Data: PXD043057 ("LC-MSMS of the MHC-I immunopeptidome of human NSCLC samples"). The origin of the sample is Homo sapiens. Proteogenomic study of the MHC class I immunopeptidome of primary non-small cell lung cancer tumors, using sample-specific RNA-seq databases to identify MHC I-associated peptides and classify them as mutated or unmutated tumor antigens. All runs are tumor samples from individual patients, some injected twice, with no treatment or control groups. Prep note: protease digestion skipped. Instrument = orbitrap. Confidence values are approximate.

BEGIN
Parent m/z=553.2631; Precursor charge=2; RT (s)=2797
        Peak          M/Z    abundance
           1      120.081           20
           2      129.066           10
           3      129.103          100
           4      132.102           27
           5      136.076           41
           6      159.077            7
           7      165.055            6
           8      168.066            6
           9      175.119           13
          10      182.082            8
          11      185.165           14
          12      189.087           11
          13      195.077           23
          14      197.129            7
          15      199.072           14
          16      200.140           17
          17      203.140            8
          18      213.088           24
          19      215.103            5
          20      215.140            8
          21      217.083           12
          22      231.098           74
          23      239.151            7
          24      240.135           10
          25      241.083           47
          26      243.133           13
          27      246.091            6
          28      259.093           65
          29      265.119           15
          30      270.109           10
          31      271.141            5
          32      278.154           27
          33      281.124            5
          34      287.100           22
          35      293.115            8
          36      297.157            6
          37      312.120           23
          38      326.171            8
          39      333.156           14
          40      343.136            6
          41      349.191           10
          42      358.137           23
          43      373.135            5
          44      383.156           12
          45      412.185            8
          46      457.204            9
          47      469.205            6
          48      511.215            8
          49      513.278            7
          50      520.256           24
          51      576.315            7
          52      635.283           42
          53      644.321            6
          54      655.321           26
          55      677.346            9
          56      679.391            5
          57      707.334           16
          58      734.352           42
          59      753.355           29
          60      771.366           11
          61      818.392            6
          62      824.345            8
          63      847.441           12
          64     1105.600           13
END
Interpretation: EEIVDGNAKM, firm, 99%
Modifications: none
Monoisotopic mass: 1104.5121 Da
Precursor error: -0.4 ppm
Intensity explained: 35%
Bonds covered: 6 of 9
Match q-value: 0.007
From protein: Alpha-actinin-4 (ACTN4, O43707)
Protein positions: 132-141
Protein's organism: Homo sapiens
Precursor neutral mass: 1104.512 Da
Marked peaks:
ion	m/z
a(2)	231.098
b(2)-H2O	241.083
b(2)	259.093
y(2)	278.154
internal DGN	287.100
y(3)	349.191
internal DGNA	358.137
y(5)	520.256
y(6)	635.283
y(7)	734.352
y(8)	847.441